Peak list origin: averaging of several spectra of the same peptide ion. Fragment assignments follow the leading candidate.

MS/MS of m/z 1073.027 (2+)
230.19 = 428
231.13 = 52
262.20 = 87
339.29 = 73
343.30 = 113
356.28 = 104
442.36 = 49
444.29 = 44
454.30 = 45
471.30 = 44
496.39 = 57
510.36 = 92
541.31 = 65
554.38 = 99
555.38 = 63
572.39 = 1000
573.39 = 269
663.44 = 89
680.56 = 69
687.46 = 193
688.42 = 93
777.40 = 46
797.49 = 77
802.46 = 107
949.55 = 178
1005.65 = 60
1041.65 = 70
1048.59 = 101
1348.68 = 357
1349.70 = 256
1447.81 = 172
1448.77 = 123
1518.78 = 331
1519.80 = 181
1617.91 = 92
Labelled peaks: 262.20 = y2 +DK | 572.39 = y5 +PNV | 687.46 = y6 +D | 802.46 = y7 +D | 949.55 = y8 +F | 1048.59 = y9 +V | 1348.68 = y12 +GNE | 1447.81 = y13 +V | 1518.78 = y14 +A | 1617.91 = y15 +V | 230.19 = b2 +TQ | 343.30 = b3 +I | 797.49 = b8 | 554.38 = y5-H2O | 510.36 = b5-H2O | 680.56 = b7-H2O | 573.39 = y5 isotope | 688.42 = y6 isotope | 1349.70 = y12 isotope | 1448.77 = y13 isotope | 1519.80 = y14 isotope
Proposed sequence: TQINAVAVGNEVFDDPNVDK, probability 99%
Order not fixed by the main ion series: T1-Q2, N4-A5, G9-E11, P16-V18, D19-K20

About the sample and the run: The specimen is from Zea mays. Fragmentation was carried out by HCD. The fragment scans are low resolution (about ±0.5 m/z).